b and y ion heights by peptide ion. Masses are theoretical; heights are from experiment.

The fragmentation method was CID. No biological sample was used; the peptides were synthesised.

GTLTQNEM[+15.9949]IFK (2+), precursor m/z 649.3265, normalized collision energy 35
[
570.292 : 999 [y9++]
797.386 : 867 [y6]
1026.492 : 848 [y8]
925.445 : 754 [y7]
513.750 : 679 [y8++]
294.181 : 434 [y2]
1151.540 : 339 [b10]
373.208 : 302 [b4]
683.343 : 283 [y5]
1004.472 : 283 [b9]
554.301 : 264 [y4]
407.265 : 245 [y3]
501.267 : 132 [b5]
620.816 : 94 [y10++]
891.388 : 94 [b8]
615.310 : 75 [b6]
463.226 : 57 [y7++]
744.352 : 57 [b7]
272.160 : 38 [b3]
1139.577 : 38 [y9]
]

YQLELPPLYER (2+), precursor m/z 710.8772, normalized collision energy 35
[
580.309 : 999 [y4]
774.414 : 539 [y6]
647.340 : 260 [b5]
1129.625 : 150 [y9]
887.499 : 110 [y7]
292.129 : 90 [b2]
1016.541 : 80 [y8]
534.256 : 60 [b4]
405.213 : 40 [b3]
467.225 : 40 [y3]
629.346 : 30 [y10++]
677.362 : 30 [y5]
565.316 : 20 [y9++]
1117.593 : 20 [b9]
304.162 : 10 [y2]
954.529 : 10 [b8]
]

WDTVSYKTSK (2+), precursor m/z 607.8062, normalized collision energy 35
[
713.383 : 999 [y6]
457.253 : 851 [y8++]
913.499 : 851 [y8]
812.451 : 444 [y7]
302.114 : 296 [b2]
403.161 : 296 [b3]
589.262 : 259 [b5]
514.767 : 222 [y9++]
626.351 : 185 [y5]
1028.526 : 185 [y9]
335.193 : 148 [y3]
463.287 : 148 [y4]
1068.500 : 148 [b9]
502.230 : 74 [b4]
981.468 : 37 [b8]
]

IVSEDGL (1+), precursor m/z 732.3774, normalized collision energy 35
[
520.225 : 999 [y5]
544.261 : 669 [b5]
601.283 : 240 [b6]
304.150 : 170 [y3]
429.234 : 140 [b4]
619.293 : 90 [y6]
433.193 : 80 [y4]
300.192 : 40 [b3]
213.160 : 30 [b2]
]

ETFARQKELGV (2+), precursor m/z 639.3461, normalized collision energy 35
[
574.825 : 999 [y10++]
552.296 : 913 [b9++]
580.807 : 885 [b10++]
861.458 : 828 [b7]
524.301 : 657 [y9++]
495.754 : 628 [b8++]
990.500 : 400 [b8]
450.767 : 314 [y8++]
545.329 : 314 [y5]
733.363 : 314 [b6]
605.304 : 257 [b5]
829.489 : 200 [y7]
431.233 : 171 [b7++]
900.526 : 171 [y8]
1047.595 : 171 [y9]
288.192 : 143 [y3]
417.234 : 86 [y4]
415.248 : 57 [y7++]
449.203 : 57 [b4]
673.388 : 57 [y6]
1103.584 : 57 [b9]
231.098 : 29 [b2]
378.166 : 29 [b3]
]

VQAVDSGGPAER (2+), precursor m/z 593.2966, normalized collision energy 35
[
958.459 : 999 [y10]
788.353 : 789 [y8]
887.422 : 390 [y9]
228.134 : 350 [b2]
299.171 : 330 [b3]
673.326 : 300 [y7]
586.294 : 200 [y6]
398.240 : 180 [b4]
529.273 : 160 [y5]
513.267 : 130 [b5]
472.251 : 120 [y4]
543.762 : 100 [y11++]
657.320 : 60 [b7]
714.342 : 50 [b8]
1011.474 : 50 [b11]
304.162 : 30 [y2]
479.733 : 20 [y10++]
600.299 : 20 [b6]
882.432 : 20 [b10]
]

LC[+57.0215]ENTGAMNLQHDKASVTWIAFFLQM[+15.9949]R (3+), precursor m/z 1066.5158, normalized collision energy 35
[
928.471 : 999 [y7]
1135.538 : 878 [b20++]
857.434 : 726 [y6]
1171.057 : 681 [b21++]
935.433 : 545 [b17++]
1041.555 : 530 [y8]
1328.682 : 469 [y10]
1227.634 : 454 [y9]
1244.591 : 424 [b22++]
1290.646 : 409 [y22++]
1374.667 : 394 [b24++]
1318.125 : 348 [b23++]
710.365 : 272 [y5]
1226.617 : 272 [y20++]
985.957 : 257 [b18++]
1462.713 : 227 [y25++]
793.413 : 212 [y13++]
1047.533 : 212 [y17++]
842.383 : 197 [b15++]
885.898 : 182 [b16++]
983.504 : 182 [y16++]
991.397 : 166 [b9]
1078.996 : 166 [b19++]
1438.697 : 166 [b25++]
563.297 : 151 [y4]
877.354 : 151 [b8]
1161.097 : 151 [y19++]
1512.214 : 151 [b26++]
450.213 : 136 [y3]
1104.481 : 136 [b10]
806.864 : 121 [b14++]
1262.135 : 121 [y21++]
1427.750 : 121 [y11]
1484.626 : 121 [b13]
1514.782 : 106 [y12]
742.816 : 91 [b13++]
1232.540 : 76 [b11]
1341.170 : 76 [y23++]
1369.599 : 76 [b12]
1398.191 : 76 [y24++]
1585.820 : 76 [y13]
618.255 : 61 [b5]
914.974 : 61 [y15++]
746.314 : 45 [b7]
517.208 : 30 [b4]
614.321 : 30 [y9++]
664.845 : 30 [y10++]
675.277 : 30 [b6]
714.379 : 30 [y11++]
1612.721 : 30 [b14]
1683.758 : 30 [b15]
322.154 : 15 [y2]
685.303 : 15 [b12++]
757.895 : 15 [y12++]
1542.728 : 15 [y26++]
1770.790 : 15 [b16]
1869.858 : 15 [b17]
]

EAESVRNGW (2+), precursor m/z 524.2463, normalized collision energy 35
[
516.230 : 999 [b5]
532.263 : 518 [y4]
205.097 : 240 [y1]
718.363 : 148 [y6]
422.201 : 130 [b8++]
424.206 : 130 [y7++]
843.396 : 130 [b8]
847.406 : 130 [y7]
459.725 : 111 [y8++]
316.169 : 92 [y5++]
631.331 : 92 [y5]
201.087 : 74 [b2]
262.119 : 55 [y2]
376.162 : 55 [y3]
417.162 : 55 [b4]
330.130 : 37 [b3]
359.685 : 37 [y6++]
393.691 : 37 [b7++]
672.331 : 37 [b6]
786.374 : 37 [b7]
]

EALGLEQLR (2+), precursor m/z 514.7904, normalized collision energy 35
[
545.304 : 999 [y4]
414.751 : 679 [y7++]
715.410 : 559 [y6]
416.262 : 300 [y3]
658.388 : 190 [y5]
288.203 : 170 [y2]
484.277 : 110 [b5]
828.494 : 110 [y7]
175.119 : 90 [y1]
201.087 : 70 [b2]
314.171 : 50 [b3]
854.462 : 50 [b8]
358.208 : 40 [y6++]
613.319 : 40 [b6]
371.193 : 30 [b4]
329.698 : 20 [y5++]
450.269 : 20 [y8++]
741.378 : 20 [b7]
273.156 : 10 [y4++]
]